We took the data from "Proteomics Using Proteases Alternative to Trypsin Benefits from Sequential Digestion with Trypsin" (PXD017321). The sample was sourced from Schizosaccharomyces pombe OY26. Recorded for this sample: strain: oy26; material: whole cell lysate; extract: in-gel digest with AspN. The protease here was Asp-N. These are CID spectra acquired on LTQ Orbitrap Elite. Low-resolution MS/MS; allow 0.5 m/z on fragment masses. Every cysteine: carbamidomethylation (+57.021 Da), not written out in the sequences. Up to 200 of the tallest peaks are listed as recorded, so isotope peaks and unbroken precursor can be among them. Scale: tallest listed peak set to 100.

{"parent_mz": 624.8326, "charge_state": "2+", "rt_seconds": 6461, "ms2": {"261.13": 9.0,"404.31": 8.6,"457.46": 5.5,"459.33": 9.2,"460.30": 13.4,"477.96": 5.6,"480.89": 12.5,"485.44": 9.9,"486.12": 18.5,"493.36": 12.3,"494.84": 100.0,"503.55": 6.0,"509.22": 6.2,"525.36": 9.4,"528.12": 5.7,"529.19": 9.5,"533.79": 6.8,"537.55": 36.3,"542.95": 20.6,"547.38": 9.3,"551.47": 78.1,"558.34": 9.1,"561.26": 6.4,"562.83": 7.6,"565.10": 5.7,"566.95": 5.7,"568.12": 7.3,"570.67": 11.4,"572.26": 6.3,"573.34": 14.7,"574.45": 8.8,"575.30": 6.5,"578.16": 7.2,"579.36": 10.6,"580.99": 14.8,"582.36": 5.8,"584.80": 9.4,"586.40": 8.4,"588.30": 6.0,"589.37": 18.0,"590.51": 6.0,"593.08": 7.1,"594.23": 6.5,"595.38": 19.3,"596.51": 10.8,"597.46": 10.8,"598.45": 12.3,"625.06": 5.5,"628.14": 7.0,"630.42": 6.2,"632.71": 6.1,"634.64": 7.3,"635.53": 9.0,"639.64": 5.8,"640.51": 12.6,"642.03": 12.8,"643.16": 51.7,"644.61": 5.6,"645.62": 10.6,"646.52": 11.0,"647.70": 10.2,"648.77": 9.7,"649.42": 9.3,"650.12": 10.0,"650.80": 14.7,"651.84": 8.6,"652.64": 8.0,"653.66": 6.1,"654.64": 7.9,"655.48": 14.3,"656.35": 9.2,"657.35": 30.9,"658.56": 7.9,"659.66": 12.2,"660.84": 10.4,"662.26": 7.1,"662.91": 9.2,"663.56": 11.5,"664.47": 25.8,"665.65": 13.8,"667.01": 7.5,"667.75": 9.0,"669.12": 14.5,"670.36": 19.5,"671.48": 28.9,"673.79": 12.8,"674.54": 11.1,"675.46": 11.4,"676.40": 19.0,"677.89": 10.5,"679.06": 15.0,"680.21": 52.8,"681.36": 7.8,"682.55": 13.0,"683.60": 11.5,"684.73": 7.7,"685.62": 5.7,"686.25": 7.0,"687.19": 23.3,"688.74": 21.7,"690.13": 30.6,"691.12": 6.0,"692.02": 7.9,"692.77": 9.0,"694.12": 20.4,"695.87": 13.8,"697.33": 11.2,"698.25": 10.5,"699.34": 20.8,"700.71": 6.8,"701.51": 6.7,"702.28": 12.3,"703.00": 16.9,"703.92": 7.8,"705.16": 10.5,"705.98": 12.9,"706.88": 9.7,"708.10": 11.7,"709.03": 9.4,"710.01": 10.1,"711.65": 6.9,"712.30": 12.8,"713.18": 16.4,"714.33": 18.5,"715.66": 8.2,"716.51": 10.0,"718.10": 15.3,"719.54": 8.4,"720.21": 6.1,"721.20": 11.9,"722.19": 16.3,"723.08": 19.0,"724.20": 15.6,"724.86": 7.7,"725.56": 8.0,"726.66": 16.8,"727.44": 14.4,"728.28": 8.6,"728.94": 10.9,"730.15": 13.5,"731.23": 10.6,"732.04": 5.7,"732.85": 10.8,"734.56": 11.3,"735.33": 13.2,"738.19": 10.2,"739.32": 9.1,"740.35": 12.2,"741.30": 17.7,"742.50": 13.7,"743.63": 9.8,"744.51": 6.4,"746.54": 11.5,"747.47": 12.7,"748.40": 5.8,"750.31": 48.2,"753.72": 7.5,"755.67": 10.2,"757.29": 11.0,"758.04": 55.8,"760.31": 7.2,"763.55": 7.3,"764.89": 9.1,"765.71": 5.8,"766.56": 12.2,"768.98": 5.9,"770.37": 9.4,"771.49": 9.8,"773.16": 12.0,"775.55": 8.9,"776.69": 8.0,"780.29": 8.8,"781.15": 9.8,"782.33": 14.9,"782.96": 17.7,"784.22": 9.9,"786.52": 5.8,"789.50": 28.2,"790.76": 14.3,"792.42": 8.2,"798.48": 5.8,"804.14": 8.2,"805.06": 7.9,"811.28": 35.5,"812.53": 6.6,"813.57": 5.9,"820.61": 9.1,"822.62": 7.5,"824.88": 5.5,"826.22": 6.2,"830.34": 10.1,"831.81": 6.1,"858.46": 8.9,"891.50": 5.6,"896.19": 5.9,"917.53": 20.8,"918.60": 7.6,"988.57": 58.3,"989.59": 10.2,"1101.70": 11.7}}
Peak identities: 261.13 y2, 460.30 y4, 573.34 y5, 676.40 b6, 789.50 b7, 917.53 b8, 988.57 b9, 494.84 b9^2+, 1101.70 b10, 551.47 b10^2+, 771.49 b7-H2O, 918.60 b8 iso1, 989.59 b9 iso1
Match: DRFSGLLQAIE 98%
Mods: none
Calculated mass: 1247.6510 Da
Error: -0.3 ppm
Share of listed intensity explained: 15%
Backbone bonds with an ion: 5 of 10
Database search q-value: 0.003
Protein match: IMP-specific 5'-nucleotidase 1 (isn1, O14349)
Protein's organism: Schizosaccharomyces pombe
Observed mass: 1247.651 Da
Residues the ladder does not order: D1-L6